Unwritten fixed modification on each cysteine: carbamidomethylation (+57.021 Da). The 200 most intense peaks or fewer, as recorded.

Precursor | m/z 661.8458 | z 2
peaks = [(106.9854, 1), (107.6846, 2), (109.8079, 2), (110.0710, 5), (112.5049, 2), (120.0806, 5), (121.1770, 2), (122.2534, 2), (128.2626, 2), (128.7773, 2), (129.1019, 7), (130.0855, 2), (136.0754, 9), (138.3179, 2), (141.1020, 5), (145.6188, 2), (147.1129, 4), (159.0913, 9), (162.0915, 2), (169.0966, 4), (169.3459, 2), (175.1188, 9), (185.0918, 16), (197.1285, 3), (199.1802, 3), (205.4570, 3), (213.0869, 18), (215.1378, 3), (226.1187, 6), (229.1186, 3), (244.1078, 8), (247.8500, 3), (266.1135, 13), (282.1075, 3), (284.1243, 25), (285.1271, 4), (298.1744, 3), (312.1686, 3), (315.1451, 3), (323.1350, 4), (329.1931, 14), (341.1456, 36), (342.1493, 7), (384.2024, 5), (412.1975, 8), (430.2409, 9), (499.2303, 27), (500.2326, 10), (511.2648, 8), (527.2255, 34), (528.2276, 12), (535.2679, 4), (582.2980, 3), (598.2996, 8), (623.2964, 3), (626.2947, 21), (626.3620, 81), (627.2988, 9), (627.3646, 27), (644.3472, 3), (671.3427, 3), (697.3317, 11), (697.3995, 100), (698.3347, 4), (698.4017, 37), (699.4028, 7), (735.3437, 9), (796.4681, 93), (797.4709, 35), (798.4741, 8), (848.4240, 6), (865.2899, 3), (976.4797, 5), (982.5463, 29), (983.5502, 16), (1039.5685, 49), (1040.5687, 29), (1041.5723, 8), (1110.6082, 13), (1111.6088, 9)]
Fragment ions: 175.1188: y1, 329.1931: y3, 430.2409: y4, 626.3620: y6, 697.3995: y7, 796.4681: y8, 982.5463: y9, 1039.5685: y10, 1110.6082: y11, 213.0869: b2, 284.1243: b3, 341.1456: b4, 527.2255: b5, 626.2947: b6, 697.3317: b7, 312.1686: y3-NH3, 266.1135: b3-H2O, 323.1350: b4-H2O, 976.4797: b10-H2O, 185.0918: a2, 499.2303: a5, 598.2996: a6, 141.1020: int PA-CO, 169.0966: int PA, 197.1285: int PV, 226.1187: int PAG, 244.1078: int GW, 298.1744: int PVT, 315.1451: int AGW, 412.1975: int PAGW, 511.2648: int PAGWV, 159.0913: imm(W), 285.1271: b3 13C, 342.1493: b4 13C, 500.2326: a5 13C, 528.2276: b5 13C, 627.2988: b6 13C, 627.3646: y6 13C, 698.3347: b7 13C, 698.4017: y7 13C, 699.4028: y7 13C2, 797.4709: y8 13C, 798.4741: y8 13C2, 983.5502: y9 13C, 1040.5687: y10 13C, 1041.5723: y10 13C2, 1111.6088: y11 13C
Best match: DPAGWVAPVTPGR
Conf.: 99%
Alternatives: n/a
PTMs: none | Monoisotopic mass: 1321.6779 Da | Precursor error: -0.6 ppm | Intensity explained: 89% | Bond coverage: 9 of 12 | Protein: Large ribosomal subunit protein uL16 (rplP, A0A0H5B2S9) | Taxon: Prevotella intermedia | Observed mass: 1321.677 Da | Specificity: one end was not made by the enzyme | Order taken from the database: D1-P2, P8-V9, P11-G12

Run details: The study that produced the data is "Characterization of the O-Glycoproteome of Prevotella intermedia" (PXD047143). organism=Prevotella intermedia ATCC 25611 = DSM 20706. Recorded for this sample: strain: ATCC 25611. Proteins were cut into peptides with trypsin. Spectra were acquired on Orbitrap Fusion Lumos.